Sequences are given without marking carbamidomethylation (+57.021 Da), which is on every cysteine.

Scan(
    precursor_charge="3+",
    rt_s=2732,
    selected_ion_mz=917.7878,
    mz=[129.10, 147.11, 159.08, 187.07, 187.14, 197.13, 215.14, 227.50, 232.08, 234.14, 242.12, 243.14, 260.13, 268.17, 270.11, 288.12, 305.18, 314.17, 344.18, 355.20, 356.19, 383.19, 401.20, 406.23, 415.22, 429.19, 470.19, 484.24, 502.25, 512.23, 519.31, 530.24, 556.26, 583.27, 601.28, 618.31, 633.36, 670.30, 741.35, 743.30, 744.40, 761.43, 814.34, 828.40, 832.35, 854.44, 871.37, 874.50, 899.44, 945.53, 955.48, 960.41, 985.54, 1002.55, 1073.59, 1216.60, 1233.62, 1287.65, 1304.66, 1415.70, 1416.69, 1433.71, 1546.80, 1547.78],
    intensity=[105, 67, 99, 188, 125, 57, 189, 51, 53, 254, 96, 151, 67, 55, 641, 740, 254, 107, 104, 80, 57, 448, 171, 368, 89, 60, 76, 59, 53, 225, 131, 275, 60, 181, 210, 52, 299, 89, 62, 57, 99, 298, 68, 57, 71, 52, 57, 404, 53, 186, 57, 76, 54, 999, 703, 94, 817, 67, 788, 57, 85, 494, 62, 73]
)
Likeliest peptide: KVPDPALEESFQQAQQTLAEEQHK
Reliability: tentative, 60%
Also possible: anything else, tentative, 40%
Neutral mass: 2750.342 Da
Peak labels:
129.10	y1-H2O
670.30	y5
147.11	y1
741.35	y6
955.48	y8
854.44	y7
Probably mixed in: DATLEACAGALQNLTASK (2+), giving b2 187.07, y2 234.14, b3 288.12, y3 305.18, b4 401.20, y4 406.23, y5 519.31, b5 530.24, b6 601.28, y6 633.36, b8 832.35, y8 874.50, y9 945.53, b10 960.41, y10 1002.55, y11 1073.59, y12 1233.62, y13 1304.66, y14 1433.71, y15 1546.80

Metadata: This sample is of Bos taurus origin. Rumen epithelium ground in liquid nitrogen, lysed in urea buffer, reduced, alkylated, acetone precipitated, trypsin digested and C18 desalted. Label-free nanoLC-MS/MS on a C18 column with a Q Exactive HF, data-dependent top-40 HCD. Sample details: strain: Holstein; material: rumen epithelium. The digesting enzyme was trypsin. Run on Q Exactive HF, fragmented with HCD.